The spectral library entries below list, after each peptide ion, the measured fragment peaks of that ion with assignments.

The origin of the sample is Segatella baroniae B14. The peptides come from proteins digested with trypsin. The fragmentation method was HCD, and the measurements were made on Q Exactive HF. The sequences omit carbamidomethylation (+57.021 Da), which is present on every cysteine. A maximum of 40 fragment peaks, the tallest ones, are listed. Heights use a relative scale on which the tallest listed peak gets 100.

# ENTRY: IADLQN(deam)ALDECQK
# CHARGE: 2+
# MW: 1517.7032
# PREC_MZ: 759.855
129.10|7 <y1-H2O>
147.11|6 <y1>
157.13|18 <a2>
185.13|18 <b2>
201.12|21 <internal-DL-CO>
229.12|11 <internal-DL>
242.15|11 <internal-LQ>
258.14|5 <y2-NH3>
272.18|6
275.17|6 <y2>
300.16|100 <b3>
315.17|6
357.17|6
374.24|7
385.25|16 <a4>
411.19|6
413.24|11 <b4>
428.21|8
435.20|19 <y3>
444.25|6
461.27|29
501.25|8
544.74|8 <y9-H2O^2>
546.24|7 <y4-H2O>
564.25|24 <y4>
574.36|6
586.34|7
614.34|11
679.27|24 <y5>
743.41|7
792.36|30 <y6>
863.39|32 <y7>
960.40|6 <y8-H2O>
961.40|8 <y8-NH3>
978.42|88 <y8>
1088.46|11 <y9-H2O>
1089.45|43 <y9-NH3>
1106.48|15 <y9>
1219.56|8 <y10>
1334.59|9 <y11>
Est. probability: 99%

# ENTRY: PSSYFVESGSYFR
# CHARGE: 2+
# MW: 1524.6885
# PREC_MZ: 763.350
120.08|7 <imm F>
129.10|6
147.11|12
157.10|7 <a2>
159.11|34
185.09|13 <b2>
187.11|49
213.09|11
254.11|11 <b3-H2O>
260.20|10
270.11|11
272.12|7 <b3>
300.19|8
341.18|12
369.18|11
407.19|6
470.33|26
498.22|6
571.38|7
605.81|9
614.81|100
645.85|7
671.36|22
716.33|13 <y6>
731.41|15
759.30|9
845.38|21 <y7>
860.45|37
944.45|23 <y8>
959.52|6
969.43|12
1016.54|31
1082.52|10
1091.51|21 <y9>
1131.57|29
1228.62|85
1254.57|8 <y10>
1341.63|11
1342.61|7
1428.64|10 <y12>
Est. probability: 99%

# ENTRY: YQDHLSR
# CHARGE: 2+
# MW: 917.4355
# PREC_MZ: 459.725
70.07|3
72.08|10
84.08|3
86.10|26 <imm L/I>
101.07|2 <imm Q>
110.07|10 <imm H>
119.05|4
129.10|4
136.08|100 <imm Y>
147.04|3
147.11|4
175.12|10 <y1>
181.10|33
185.17|11
244.09|2 <internal-QD>
253.09|4 <internal-DH>
256.65|11 <y4^2>
262.15|15 <y2>
275.10|7 <b2-NH3>
292.13|10 <b2>
314.16|7 <y5^2>
360.68|3
364.12|3
366.18|3 <internal-DHL>
369.19|19 <y6-H2O^2>
369.68|29 <y6-NH3^2>
375.24|17 <y3>
378.19|8 <y6^2>
407.16|2 <b3>
433.20|3
442.21|20
450.72|3 <precursor-H2O^2>
451.21|5 <precursor-NH3^2>
512.29|37 <y4>
609.31|3 <y5-H2O>
610.30|2 <y5-NH3>
627.32|51 <y5>
642.32|2
738.36|7 <y6-NH3>
755.38|10 <y6>
Est. probability: 99%

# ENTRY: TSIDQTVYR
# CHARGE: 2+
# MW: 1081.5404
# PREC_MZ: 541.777
84.04|9 <imm Q-NH3>
84.08|19
86.10|100 <imm L/I>
87.06|6
110.07|7
113.11|9
116.07|9
120.08|5
129.10|29
130.09|7
136.08|16 <imm Y>
143.08|8
143.12|6
147.11|12
161.09|33 <a2>
171.08|5 <b2-H2O>
173.13|21 <internal-SI-CO>
175.12|24 <y1>
187.14|8
189.09|30 <b2>
201.12|9 <internal-SI>
229.12|6 <internal-ID>
283.14|17
284.16|10 <b3-H2O>
338.18|12 <y2>
368.23|10
374.24|6
396.22|11
435.76|17
437.25|11 <y3>
465.24|9
538.30|27 <y4>
571.32|38
649.33|8 <y5-NH3>
666.36|39 <y5>
699.41|8
764.36|5 <y6-NH3>
781.38|95 <y6>
894.47|37 <y7>
981.50|7 <y8>
Est. probability: 99%

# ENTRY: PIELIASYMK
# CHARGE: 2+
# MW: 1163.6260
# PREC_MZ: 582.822
84.08|6 <imm K-NH3>
86.10|15 <imm L/I>
104.05|4 <imm M>
106.05|2
129.10|7 <y1-H2O>
130.09|5 <y1-NH3>
136.08|8 <imm Y>
147.11|10 <y1>
183.15|100 <a2>
184.07|13
211.14|30 <b2>
215.14|3 <internal-IE-CO>
243.13|8 <internal-IE>
251.10|2 <internal-SY>
278.15|12 <y2>
304.13|4 <internal-ASY-H2O>
322.14|3 <internal-ASY>
338.21|2 <internal-IEL-H2O>
340.19|28 <b3>
356.22|6 <internal-IEL>
425.28|2
427.26|3 <internal-ELIA>
441.22|10 <y3>
453.27|12 <b4>
475.22|2
496.28|3
514.29|2
528.25|16 <y4>
566.36|2 <b5>
588.31|2
599.29|24 <y5>
637.39|2 <b6>
659.34|5
677.36|2
706.41|2 <b7-H2O>
712.37|21 <y6>
825.46|20 <y7>
936.49|6 <y8-H2O>
954.50|50 <y8>
1067.58|14 <y9>
Est. probability: 99%

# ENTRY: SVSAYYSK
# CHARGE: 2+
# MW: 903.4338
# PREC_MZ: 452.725
70.07|12
72.08|46 <imm V>
74.06|5
84.05|6
84.08|16 <imm K-NH3>
86.10|43
87.06|9
88.04|5
101.07|6
110.07|5
114.09|7
120.08|12
129.07|3
129.10|18 <y1-H2O>
130.09|7 <y1-NH3>
136.08|27 <imm Y>
143.12|5
145.10|4
147.11|13 <y1>
159.08|3 <internal-SA>
159.11|100 <a2>
169.10|4 <b2-H2O>
175.09|6
175.12|11
183.11|5
186.12|12
187.11|19 <b2>
201.12|6
225.10|5
234.15|15 <y2>
250.12|5
277.12|4
322.14|13 <internal-SAY>
397.21|13 <y3>
560.27|7 <y4>
604.34|4
605.35|4
675.38|4
678.31|5
718.34|24 <y6>
Est. probability: 99%